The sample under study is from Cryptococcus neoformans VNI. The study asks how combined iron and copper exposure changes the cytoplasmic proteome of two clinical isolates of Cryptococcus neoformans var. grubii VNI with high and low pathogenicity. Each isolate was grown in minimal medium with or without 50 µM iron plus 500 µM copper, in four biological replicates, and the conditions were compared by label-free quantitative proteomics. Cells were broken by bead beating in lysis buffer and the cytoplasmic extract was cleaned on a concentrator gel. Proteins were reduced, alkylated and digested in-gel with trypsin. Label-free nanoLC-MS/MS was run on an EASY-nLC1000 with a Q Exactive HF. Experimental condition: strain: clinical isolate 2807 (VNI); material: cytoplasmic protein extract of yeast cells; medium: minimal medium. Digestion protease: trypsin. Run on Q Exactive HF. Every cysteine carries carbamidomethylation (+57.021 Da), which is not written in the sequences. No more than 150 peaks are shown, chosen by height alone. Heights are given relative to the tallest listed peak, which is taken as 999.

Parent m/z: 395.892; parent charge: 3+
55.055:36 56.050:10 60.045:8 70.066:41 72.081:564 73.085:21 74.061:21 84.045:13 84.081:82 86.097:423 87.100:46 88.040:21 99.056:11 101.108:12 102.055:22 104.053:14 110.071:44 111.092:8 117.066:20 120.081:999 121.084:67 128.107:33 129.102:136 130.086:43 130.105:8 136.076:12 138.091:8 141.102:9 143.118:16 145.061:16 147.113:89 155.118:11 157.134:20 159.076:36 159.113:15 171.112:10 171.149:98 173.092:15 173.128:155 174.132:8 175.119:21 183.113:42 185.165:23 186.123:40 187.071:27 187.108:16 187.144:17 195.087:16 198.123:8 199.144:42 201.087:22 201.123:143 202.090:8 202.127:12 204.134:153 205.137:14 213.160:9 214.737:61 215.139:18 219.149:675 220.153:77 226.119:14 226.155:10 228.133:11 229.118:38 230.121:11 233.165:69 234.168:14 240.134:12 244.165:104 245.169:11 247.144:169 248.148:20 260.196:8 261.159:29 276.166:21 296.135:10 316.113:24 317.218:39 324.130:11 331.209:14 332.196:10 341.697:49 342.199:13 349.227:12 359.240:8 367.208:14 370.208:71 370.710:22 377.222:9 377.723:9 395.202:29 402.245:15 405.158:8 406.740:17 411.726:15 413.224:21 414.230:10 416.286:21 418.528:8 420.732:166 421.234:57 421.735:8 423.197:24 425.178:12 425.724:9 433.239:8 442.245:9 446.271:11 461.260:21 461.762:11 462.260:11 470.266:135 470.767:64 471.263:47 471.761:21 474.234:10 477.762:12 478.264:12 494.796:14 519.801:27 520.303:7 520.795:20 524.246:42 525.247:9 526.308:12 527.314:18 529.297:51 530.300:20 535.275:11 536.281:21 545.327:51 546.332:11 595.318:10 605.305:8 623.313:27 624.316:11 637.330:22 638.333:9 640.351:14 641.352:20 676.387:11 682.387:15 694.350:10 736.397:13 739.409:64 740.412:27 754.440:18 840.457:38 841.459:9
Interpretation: FVVTGHEVIGK (0.99)
Modified residues: none
Share of listed intensity explained: 79%
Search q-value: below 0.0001
Source protein: alcohol dehydrogenase (NADP(+)) (CNAG_02903, J9VHW0)
Position in protein: 63-73
Species: Cryptococcus neoformans
Observed mass: 1184.654 Da
Order not fixed by the main ion series: none
Fragment assignments:
imm. V: 72.08
imm. V isotope: 73.09
y_1²⁺: 74.06
imm. E-H2O: 84.05
imm. K-NH3: 84.08
imm. L/I: 86.10
imm. L/I isotope: 87.10
imm. K: 101.11
imm. E: 102.06
imm. H: 110.07
imm. F: 120.08
imm. F isotope: 121.08
y_1-H2O: 129.10
y_1-NH3: 130.09
y_1-H2O isotope: 130.11
internal IG-CO: 143.12
y_1: 147.11
internal TG: 159.08
y_3²⁺: 159.11
internal IG: 171.11
internal VV-CO: 171.15
internal VT-CO: 173.13
internal VT-CO isotope: 174.13
internal VT-H2O: 183.11
internal VI-CO: 185.17
y_2-H2O: 186.12
y_2-NH3: 187.11
internal GH: 195.09
internal VV: 199.14
internal VT: 201.12
internal VT isotope: 202.13
y_2: 204.13
y_2 isotope: 205.14
internal VI: 213.16
a_2: 219.15
a_2 isotope: 220.15
internal EV: 229.12
internal EV isotope: 230.12
b_2: 247.14
b_2 isotope: 248.15
internal TGH: 296.14
y_3: 317.22
internal GHE: 324.13
y_6²⁺: 341.70
internal EVI: 342.20
y_7²⁺: 370.21
y_7²⁺ isotope: 370.71
internal VTGH: 395.20
y_8-H2O²⁺: 411.73
y_4: 416.29
y_8²⁺: 420.73
y_8²⁺ isotope: 421.23
y_8²⁺ 2nd isotope: 421.74
internal GHEV: 423.20
internal TGHE: 425.18
y_9-H2O²⁺: 461.26
y_9-H2O²⁺ isotope: 461.76
y_9-H2O²⁺ 2nd isotope: 462.26
y_9²⁺: 470.27
y_9²⁺ isotope: 470.77
y_10²⁺: 519.80
y_10²⁺ isotope: 520.30
y_5-H2O: 527.31
y_5: 545.33
y_5 isotope: 546.33
y_6: 682.39
y_7: 739.41
y_7 isotope: 740.41
y_8: 840.46
y_8 isotope: 841.46